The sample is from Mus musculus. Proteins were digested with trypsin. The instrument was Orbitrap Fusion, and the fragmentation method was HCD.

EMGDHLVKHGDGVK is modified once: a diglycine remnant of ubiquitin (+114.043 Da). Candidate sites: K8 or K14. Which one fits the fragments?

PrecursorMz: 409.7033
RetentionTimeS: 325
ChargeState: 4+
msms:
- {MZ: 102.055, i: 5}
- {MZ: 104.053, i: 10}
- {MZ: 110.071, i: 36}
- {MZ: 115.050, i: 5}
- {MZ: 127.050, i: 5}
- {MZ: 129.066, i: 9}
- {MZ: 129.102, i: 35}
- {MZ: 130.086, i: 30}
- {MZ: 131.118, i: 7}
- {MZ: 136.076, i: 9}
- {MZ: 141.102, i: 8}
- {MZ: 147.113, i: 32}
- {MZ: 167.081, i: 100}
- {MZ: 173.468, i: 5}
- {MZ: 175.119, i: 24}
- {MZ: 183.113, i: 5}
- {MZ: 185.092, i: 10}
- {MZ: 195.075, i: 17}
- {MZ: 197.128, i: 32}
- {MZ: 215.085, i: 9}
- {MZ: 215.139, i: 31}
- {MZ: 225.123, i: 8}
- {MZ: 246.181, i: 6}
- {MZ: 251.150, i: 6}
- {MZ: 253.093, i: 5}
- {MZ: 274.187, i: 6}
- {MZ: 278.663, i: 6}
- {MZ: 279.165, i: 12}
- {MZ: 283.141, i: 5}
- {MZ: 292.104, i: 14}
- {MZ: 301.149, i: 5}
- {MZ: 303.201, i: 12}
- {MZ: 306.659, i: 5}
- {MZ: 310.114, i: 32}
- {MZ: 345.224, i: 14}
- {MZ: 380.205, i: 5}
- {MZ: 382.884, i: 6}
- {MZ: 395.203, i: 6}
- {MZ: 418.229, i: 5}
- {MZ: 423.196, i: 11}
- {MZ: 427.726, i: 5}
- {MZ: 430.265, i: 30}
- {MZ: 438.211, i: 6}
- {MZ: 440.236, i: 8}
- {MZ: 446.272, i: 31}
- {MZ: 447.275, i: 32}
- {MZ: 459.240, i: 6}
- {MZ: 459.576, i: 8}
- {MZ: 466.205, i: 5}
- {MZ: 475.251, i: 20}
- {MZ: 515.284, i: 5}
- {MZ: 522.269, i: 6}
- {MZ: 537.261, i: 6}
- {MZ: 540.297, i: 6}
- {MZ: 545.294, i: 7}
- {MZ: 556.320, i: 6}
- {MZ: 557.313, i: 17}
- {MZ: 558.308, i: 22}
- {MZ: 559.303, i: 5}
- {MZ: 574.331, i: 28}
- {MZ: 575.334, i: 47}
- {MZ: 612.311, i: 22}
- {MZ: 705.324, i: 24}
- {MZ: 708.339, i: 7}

A fit to y1 at 147.113, y5 at 475.251 and y6 at 612.311 is obtained with K8 and not with K14. With the modification at K8, the peptide reads EMGDHLVK[GG]HGDGVK.

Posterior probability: 0.99
Peak annotations: y1 = 147.113 | y2 = 246.181 | y3 = 303.201 | y4 = 418.229 | y5 = 475.251 | y6 = 612.311 | y6^2 = 306.659 | y7^2 = 427.726 | y11^3 = 440.236 | y12^3 = 459.240 | y1-18 = 129.102 | y1-17 = 130.086 | a1 = 102.055 | internal-GDH = 310.114 | internal-GDHL = 423.196 | Imm-M = 104.053 | Imm-H = 110.071 | y12^3+i = 459.576